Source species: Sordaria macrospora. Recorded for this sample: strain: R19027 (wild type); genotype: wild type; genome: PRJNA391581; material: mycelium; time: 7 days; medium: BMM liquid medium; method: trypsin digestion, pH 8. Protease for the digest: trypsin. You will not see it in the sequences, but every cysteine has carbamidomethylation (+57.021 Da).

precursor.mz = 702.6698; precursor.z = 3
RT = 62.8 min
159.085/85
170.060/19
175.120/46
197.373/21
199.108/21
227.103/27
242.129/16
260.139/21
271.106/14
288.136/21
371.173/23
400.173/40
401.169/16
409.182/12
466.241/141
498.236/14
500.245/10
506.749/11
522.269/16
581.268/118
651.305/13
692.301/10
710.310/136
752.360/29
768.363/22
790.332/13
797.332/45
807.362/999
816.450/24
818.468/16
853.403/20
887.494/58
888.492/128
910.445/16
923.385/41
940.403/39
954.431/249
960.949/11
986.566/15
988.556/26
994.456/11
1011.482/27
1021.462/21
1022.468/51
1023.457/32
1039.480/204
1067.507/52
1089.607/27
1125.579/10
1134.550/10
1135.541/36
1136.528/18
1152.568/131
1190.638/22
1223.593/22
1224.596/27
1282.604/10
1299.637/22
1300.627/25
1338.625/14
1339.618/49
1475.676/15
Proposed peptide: WTTLEHN(+0.98)GVIFPEDYQR, probable
Formula: C96H136N24O30
Precursor error: +1.0 ppm
Matched intensity: 75%
Cleavages seen: 12 of 16
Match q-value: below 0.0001
From protein: DNA topoisomerase I (SMACR_04614, A0A8S8ZYZ8)
Residues: 278-294
Organism: Sordaria macrospora
Ions assigned: 175.120 y1; 199.108 int(PE-CO); 227.103 int(PE); 260.139 a2; 288.136 b2; 371.173 b3-H2O; 409.182 int(HN(+0.98)GV); 466.241 y3; 581.268 y4; 692.301 y5-H2O; 710.310 y5; 768.363 b6; 790.332 y6-NH3; 807.362 y6; 923.385 b8-NH3; 940.403 b8; 954.431 y7; 1011.482 a9; 1021.462 b9-H2O; 1022.468 b9-NH3; 1039.480 b9; 1067.507 y8; 1134.550 b10-H2O; 1135.541 b10-NH3; 1152.568 b10; 1223.593 y10; 1224.596 y10 13C; 1282.604 b11-NH3; 1299.637 b11; 1338.625 y11; 1475.676 y12